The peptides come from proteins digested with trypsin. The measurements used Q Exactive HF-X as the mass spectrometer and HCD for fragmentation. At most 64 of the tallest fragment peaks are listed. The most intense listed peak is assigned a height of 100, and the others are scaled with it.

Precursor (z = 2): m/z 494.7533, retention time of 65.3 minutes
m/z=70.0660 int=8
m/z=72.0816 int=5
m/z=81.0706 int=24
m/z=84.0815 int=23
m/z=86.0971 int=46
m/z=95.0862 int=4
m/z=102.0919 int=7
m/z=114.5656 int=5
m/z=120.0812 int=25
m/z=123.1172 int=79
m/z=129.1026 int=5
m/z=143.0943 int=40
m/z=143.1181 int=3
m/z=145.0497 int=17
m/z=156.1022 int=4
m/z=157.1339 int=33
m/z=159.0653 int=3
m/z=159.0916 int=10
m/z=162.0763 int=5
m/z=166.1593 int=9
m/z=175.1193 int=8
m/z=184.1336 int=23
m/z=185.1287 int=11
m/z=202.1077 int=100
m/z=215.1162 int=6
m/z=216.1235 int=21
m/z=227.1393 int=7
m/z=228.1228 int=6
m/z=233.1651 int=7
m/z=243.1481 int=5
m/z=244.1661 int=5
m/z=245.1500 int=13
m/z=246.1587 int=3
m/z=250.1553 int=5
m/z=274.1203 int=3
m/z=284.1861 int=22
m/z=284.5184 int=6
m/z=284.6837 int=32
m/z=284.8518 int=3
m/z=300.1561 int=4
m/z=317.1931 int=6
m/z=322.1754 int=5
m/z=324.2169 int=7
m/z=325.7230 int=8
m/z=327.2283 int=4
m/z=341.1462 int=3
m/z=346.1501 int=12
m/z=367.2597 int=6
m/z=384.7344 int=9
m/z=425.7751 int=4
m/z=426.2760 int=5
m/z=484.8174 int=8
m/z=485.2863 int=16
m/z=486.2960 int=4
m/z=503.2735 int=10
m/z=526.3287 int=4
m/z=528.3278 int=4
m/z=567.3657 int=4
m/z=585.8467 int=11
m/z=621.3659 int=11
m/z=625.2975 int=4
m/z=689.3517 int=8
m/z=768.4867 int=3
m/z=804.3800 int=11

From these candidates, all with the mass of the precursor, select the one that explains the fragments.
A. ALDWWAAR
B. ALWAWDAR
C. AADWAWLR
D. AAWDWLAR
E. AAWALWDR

Chosen: A (ALDWWAAR). How many b and y ions match? 8 for A, 4 for B, 1 for C, 2 for D and 1 for E.

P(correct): 99%
Interpreted peaks: 86.0971 is imm L/I; 157.1339 is a2; 159.0916 is imm W; 175.1193 is y1; 185.1287 is b2; 246.1587 is y2; 300.1561 is b3; 317.1931 is y3; 503.2735 is y4; 689.3517 is y5; 804.3800 is y6